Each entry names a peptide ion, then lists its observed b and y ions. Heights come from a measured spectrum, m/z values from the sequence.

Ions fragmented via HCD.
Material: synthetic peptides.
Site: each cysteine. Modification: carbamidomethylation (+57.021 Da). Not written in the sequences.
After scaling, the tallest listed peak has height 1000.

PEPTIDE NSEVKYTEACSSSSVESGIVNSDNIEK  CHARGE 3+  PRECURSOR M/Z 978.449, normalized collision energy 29
147.113[125] (y1)
202.082[312] (b2)
276.155[188] (y2)
331.125[250] (b3)
430.193[312] (b4)
476.225[125] (b8++)
503.282[250] (y4)
591.758[125] (b10++)
618.309[125] (y5)
635.274[125] (b11++)
705.341[312] (y6)
721.352[125] (b6)
819.384[938] (y7)
822.399[125] (b7)
918.453[1000] (y8)
951.442[250] (b8)
1022.479[312] (b9)
1031.537[188] (y9)
1088.558[625] (y10)
1175.590[750] (y11)
1182.510[188] (b10)
1304.633[750] (y12)
1329.595[125] (b25++)
1403.701[188] (y13)

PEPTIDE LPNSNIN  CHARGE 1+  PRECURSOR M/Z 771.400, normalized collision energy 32
211.144[150] (b2)
246.145[130] (y2)
325.187[240] (b3)
412.219[190] (b4)
526.262[1000] (b5)
639.346[440] (b6)
658.315[320] (y6)

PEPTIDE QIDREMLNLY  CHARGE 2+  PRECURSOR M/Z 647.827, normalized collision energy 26
182.081[380] (y1)
242.150[50] (b2)
295.165[410] (y2)
387.184[50] (b6++)
409.208[50] (y3)
443.726[110] (b7++)
469.742[20] (y7++)
500.748[760] (b8++)
513.278[20] (b4)
557.290[270] (b9++)
642.321[50] (b5)
773.361[200] (b6)
886.445[460] (b7)
938.476[20] (y7)
1000.488[1000] (b8)
1053.503[130] (y8)
1113.572[230] (b9)
1166.587[30] (y9)

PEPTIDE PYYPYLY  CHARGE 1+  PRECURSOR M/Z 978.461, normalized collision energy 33
182.081[20] (y1)
261.123[1000] (b2)
295.165[110] (y2)
424.187[260] (b3)
458.229[40] (y3)
521.239[80] (b4)
555.281[180] (y4)
684.303[40] (b5)
718.345[80] (y5)

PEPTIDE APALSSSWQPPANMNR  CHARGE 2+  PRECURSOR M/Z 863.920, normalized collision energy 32
169.097[180] (b2)
175.119[80] (y1)
240.134[170] (b3)
289.162[20] (y2)
353.218[80] (b4)
420.202[20] (y3)
440.250[20] (b5)
527.282[20] (b6)
534.245[30] (y4)
605.282[20] (y5)
614.314[20] (b7)
702.335[100] (y6)
799.388[1000] (y7)
800.394[60] (b8)
828.402[20] (y15++)
927.447[150] (y8)
928.452[50] (b9)
1113.526[170] (y9)
1200.558[150] (y10)
1287.590[190] (y11)
1374.622[280] (y12)
1487.706[50] (y13)
1558.743[70] (y14)

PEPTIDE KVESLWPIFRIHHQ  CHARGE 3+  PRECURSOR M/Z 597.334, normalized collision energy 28
147.076[571] (y1)
228.171[143] (b2)
284.135[357] (y2)
524.296[286] (y8++)
557.329[71] (b5)
617.336[214] (y9++)
717.394[286] (y11++)
743.409[71] (b6)
753.933[500] (b12++)
781.915[1000] (y12++)
822.462[500] (b13++)
831.449[857] (y13++)
837.448[71] (y6)
1047.585[286] (y8)

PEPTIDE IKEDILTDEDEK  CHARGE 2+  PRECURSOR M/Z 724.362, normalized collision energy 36
147.113[320] (y1)
242.186[430] (b2)
276.155[650] (y2)
371.229[340] (b3)
391.182[370] (y3)
486.256[340] (b4)
520.225[590] (y4)
599.340[210] (b5)
635.252[500] (y5)
667.820[450] (y11++)
712.424[60] (b6)
736.300[1000] (y6)
849.384[970] (y7)
962.468[420] (y8)
1077.495[620] (y9)
1172.568[40] (b10)
1206.537[970] (y10)
1334.632[70] (y11)

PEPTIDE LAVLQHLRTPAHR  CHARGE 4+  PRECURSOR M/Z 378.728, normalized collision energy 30
175.119[200] (y1)
185.128[70] (b2)
284.197[20] (b3)
312.178[20] (y2)
329.858[30] (y8+++)
369.212[50] (y6++)
372.544[10] (y9+++)
383.215[10] (y3)
410.239[80] (y10+++)
425.754[130] (y7++)
443.262[50] (y11+++)
466.941[20] (y12+++)
480.268[70] (y4)
494.283[390] (y8++)
558.313[550] (y9++)
581.315[60] (y5)
614.855[1000] (y10++)
664.389[60] (y11++)
669.394[10] (b12++)

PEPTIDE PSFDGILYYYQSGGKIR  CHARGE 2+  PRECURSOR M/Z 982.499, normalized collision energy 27
175.119[167] (y1)
288.203[83] (y2)
447.187[417] (b4)
504.209[167] (b5)
617.293[333] (b6)
617.373[167] (y6)
730.377[250] (b7)
745.432[167] (y7)
759.409[250] (y13++)
890.457[250] (y15++)
893.440[167] (b8)
908.495[417] (y8)
933.973[167] (y16++)
1071.558[667] (y9)
1234.621[917] (y10)
1347.706[1000] (y11)
1517.811[250] (y13)
1632.838[83] (y14)

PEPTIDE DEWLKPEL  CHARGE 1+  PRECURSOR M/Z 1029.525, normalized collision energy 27
245.077[60] (b2)
358.197[70] (y3)
431.156[1000] (b3)
486.292[180] (y4)
544.240[420] (b4)
599.376[50] (y5)
672.335[50] (b5)
769.388[30] (b6)
785.456[30] (y6)
898.430[20] (b7)

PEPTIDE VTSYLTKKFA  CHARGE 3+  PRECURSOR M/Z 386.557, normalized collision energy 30
183.113[60] (y3++)
201.123[230] (b2)
237.123[370] (y2)
297.684[50] (y5++)
354.226[310] (y6++)
365.218[630] (y3)
435.758[560] (y7++)
479.274[720] (y8++)
493.313[400] (y4)
529.798[640] (y9++)
594.361[1000] (y5)
707.445[670] (y6)
870.508[330] (y7)
957.540[70] (y8)

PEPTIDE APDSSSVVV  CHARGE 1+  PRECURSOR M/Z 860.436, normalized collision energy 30
284.124[284] (b3)
371.156[373] (b4)
458.188[612] (b5)
545.220[552] (b6)
644.289[1000] (b7)
743.357[284] (b8)

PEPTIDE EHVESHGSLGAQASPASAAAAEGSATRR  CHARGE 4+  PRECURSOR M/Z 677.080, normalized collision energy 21
552.757[333] (b11++)
616.786[333] (b12++)
652.305[500] (b13++)
658.339[1000] (y14++)
695.821[333] (b14++)
701.855[1000] (y15++)
737.374[833] (y16++)
801.403[500] (y17++)
813.737[333] (y26+++)
865.432[333] (y19++)